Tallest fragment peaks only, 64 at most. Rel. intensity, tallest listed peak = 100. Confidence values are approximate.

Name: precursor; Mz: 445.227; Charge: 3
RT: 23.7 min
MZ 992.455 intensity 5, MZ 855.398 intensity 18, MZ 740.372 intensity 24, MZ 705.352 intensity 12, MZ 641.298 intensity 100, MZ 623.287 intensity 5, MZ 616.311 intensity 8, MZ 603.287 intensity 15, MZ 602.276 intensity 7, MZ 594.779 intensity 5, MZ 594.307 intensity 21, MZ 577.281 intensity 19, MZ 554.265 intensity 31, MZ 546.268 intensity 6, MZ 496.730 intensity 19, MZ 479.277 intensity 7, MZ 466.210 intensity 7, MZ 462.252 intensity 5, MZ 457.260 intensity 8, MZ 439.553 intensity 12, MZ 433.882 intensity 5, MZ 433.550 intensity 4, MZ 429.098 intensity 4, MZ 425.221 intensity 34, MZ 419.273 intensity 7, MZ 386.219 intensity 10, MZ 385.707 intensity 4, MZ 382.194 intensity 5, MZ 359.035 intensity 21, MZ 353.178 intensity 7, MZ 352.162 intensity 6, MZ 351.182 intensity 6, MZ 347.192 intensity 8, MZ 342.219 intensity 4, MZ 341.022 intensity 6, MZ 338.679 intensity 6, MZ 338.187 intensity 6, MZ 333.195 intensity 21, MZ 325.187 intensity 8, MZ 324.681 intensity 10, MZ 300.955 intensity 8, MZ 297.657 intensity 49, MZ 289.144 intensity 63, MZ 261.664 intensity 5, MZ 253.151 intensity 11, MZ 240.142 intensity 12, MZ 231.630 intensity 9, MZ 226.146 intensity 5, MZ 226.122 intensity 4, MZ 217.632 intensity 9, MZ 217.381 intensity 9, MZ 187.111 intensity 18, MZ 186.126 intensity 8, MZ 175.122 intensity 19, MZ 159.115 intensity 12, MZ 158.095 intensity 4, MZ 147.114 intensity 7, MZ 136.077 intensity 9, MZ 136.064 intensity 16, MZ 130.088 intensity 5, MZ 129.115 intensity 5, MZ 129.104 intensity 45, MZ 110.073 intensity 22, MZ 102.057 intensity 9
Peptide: KNVHDVSESYR
How sure: confident, 99%
Lower-ranked matches: none in contention
Modified residues: none; Elemental formula: C56H88N18O20; Explained intensity: 69%; Cleavages seen: 10 of 10; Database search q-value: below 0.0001; Precursor neutral mass: 1332.659 Da; Stretches of unproven order: none
What each peak is: 102.057 = E immonium, 110.073 = H immonium, 129.115 = R immonium, 136.077 = Y immonium, 158.095 = y1-17, 159.115 = VS-28 internal, 175.122 = y1, 187.111 = VS internal, 226.122 = b2-17, 231.630 = b4-17(2+), 240.142 = b4(2+), 289.144 = b5-17(2+), 297.657 = b5(2+), 338.187 = y2, 338.679 = b6-17(2+), 342.219 = b3, 347.192 = b6(2+), 351.182 = NVH internal, 382.194 = b7-17(2+), 425.221 = y3, 439.553 = p-17(3+), 462.252 = b4-17, 466.210 = NVHD internal, 479.277 = b4, 496.730 = y8(2+), 546.268 = y9(2+), 554.265 = y4, 577.281 = b5-17, 594.307 = b5, 594.779 = y10-17(2+), 603.287 = y10(2+), 623.287 = y5-18, 641.298 = y5, 740.372 = y6, 855.398 = y7, 992.455 = y8

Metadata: Sample details: material: bacterial cells; medium: meat simulation medium; time: exponential growth phase. Enzyme used for proteolysis: trypsin. Instrument: Q Exactive HF-X, HCD.